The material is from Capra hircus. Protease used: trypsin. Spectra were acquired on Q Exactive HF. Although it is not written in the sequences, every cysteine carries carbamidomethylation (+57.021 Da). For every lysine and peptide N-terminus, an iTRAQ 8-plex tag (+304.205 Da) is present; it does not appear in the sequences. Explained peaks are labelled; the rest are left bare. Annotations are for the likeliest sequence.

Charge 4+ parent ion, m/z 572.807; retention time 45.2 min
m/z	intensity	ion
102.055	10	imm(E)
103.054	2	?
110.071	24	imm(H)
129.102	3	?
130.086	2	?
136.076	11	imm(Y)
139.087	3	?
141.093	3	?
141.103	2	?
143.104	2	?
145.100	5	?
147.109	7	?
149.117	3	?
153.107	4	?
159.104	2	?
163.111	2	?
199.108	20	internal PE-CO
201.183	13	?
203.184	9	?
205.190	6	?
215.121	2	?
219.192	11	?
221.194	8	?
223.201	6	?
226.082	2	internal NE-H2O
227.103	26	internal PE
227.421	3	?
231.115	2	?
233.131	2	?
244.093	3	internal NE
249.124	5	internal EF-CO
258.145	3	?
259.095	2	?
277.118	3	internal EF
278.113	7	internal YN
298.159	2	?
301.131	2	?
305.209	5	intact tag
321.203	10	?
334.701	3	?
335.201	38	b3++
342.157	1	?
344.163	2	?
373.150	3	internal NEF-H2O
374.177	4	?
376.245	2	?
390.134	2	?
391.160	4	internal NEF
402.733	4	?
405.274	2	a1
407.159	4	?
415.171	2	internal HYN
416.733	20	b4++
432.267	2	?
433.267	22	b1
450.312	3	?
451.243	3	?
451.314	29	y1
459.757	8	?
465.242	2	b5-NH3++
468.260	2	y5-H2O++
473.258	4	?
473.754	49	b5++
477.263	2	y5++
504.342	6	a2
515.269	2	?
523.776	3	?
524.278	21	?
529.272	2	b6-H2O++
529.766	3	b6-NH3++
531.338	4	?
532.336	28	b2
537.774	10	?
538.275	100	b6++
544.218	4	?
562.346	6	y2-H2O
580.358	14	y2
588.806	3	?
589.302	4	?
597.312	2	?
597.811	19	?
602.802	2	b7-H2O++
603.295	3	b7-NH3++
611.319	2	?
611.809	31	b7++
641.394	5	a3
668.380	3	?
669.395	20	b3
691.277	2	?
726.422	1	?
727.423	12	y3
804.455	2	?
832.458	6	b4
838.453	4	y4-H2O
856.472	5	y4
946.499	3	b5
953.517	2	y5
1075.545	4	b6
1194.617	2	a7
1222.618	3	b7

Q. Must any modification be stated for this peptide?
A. No, nothing to report.

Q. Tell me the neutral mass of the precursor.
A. Mass (neutral) 2287.199 Da, computed as (m/z − 1.00728) × 4.

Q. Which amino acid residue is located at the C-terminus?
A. K, that is, lysine.

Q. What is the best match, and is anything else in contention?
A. {"QVHYNEFIPEFEK": 0.99}

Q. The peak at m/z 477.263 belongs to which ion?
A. It is y5++ at m/z 477.263: the last 5 residues (PEFEK), charge 2+.

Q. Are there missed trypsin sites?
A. There are none.

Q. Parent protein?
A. Tubulin--tyrosine ligase-like protein 12 SET-like domain-containing protein (A0A8C2NHQ5), residues 572 to 584 (shared; other genes: 4).